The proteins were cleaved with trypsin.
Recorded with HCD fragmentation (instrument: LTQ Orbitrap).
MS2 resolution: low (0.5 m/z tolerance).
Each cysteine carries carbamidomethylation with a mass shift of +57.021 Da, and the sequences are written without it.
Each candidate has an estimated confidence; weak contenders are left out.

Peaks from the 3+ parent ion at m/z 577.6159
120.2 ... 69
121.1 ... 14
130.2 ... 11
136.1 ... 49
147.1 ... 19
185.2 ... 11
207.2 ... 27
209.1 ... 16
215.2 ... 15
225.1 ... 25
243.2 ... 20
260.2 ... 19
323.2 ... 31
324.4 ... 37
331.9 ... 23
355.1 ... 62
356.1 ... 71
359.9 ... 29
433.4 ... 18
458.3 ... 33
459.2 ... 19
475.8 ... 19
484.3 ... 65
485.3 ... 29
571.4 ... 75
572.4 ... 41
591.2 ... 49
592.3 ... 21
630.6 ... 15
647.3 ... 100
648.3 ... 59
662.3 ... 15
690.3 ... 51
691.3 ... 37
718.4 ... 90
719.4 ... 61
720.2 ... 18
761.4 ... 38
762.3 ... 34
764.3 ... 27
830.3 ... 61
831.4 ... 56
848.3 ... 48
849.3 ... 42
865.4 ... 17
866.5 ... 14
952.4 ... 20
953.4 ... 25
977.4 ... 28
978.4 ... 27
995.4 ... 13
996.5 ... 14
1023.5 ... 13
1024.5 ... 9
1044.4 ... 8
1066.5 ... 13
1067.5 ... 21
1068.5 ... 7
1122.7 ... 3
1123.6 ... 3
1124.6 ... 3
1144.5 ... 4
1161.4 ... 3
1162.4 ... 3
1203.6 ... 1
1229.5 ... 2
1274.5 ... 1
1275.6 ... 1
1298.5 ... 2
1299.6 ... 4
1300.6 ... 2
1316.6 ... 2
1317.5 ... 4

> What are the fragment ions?
147.1 (y1 +K); 260.2 (y2 +I); 484.3 (y4 +SH); 647.3 (y5 +Y); 324.4 (y5^2+); 718.4 (y6 +A); 359.9 (y6^2+); 865.4 (y7 +F); 433.4 (y7^2+); 952.4 (y8 +S); 1023.5 (y9 +A); 1122.7 (y10 +V); 630.6 (y11^2+ +H); 355.1 (b6^2+); 130.2 (y1-NH3); 209.1 (b2-H2O); 323.2 (b3-H2O); 591.2 (b5-H2O); 690.3 (b6-H2O); 995.4 (b9-H2O); 1066.5 (b10-H2O); 1316.6 (b12-H2O); 1317.5 (b12-NH3); 120.2 (imm. F); 136.1 (imm. Y); 1024.5 (y9 isotope)

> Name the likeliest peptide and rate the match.
EPNMHVASFAYSHIK
Confidence: 99%
Competing matches: nothing close

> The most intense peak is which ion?
At m/z 647.3: y5, corresponding to the last 5 residues (YSHIK), charge 1+.

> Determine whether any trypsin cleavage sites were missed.
Missed sites: 0.

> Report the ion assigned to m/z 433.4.
Ion y7^2+ is the peak at m/z 433.4: the last 7 residues (FAYSHIK), charge 2+.

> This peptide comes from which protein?
Vitellogenin 6 precursor (vtg6, A0A8M1NG90), residues 589 to 603; it is shared, with other genes numbering 4.